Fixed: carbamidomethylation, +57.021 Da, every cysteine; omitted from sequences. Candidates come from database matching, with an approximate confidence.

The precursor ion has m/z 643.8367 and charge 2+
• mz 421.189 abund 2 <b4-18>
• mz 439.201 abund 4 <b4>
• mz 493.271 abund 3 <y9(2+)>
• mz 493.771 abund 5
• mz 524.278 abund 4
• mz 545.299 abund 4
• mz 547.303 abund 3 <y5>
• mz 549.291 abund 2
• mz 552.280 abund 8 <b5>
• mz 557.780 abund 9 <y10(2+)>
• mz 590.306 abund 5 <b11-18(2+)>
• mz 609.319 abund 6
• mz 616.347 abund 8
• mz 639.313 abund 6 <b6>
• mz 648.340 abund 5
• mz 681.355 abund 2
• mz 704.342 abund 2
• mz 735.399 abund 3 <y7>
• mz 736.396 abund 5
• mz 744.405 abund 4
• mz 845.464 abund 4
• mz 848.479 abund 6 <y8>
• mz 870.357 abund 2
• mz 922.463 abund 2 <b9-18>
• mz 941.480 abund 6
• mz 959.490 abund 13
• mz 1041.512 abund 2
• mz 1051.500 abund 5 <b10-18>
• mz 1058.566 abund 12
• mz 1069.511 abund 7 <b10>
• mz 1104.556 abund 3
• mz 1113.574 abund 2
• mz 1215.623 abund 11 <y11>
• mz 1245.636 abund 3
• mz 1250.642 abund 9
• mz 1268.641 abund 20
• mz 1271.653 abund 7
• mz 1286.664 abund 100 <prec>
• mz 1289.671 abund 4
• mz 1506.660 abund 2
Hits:
* ATEHLSTLSEKA | 0.99
PTMs: none; Chemical formula: C54H91N15O21; Monoisotopic mass: 1285.6514 Da; Precursor error: +5.8 ppm; Cleavages seen: 8 of 11; From protein: Apolipoprotein A-I (APOA1, P02647); Protein positions: 220-231; Species: Homo sapiens; Peptide ends: one end was not made by the enzyme

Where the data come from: Sample source (organism): Homo sapiens. Leaflet tissue homogenised in T-PER with protease inhibitors, acetone precipitation, urea, DTT/iodoacetamide, trypsin digestion, C18 ZipTip desalting; nanoUHPLC C18 (Bruker Fifteen column), timsTOF Pro DDA-PASEF, positive mode. Enzyme: trypsin.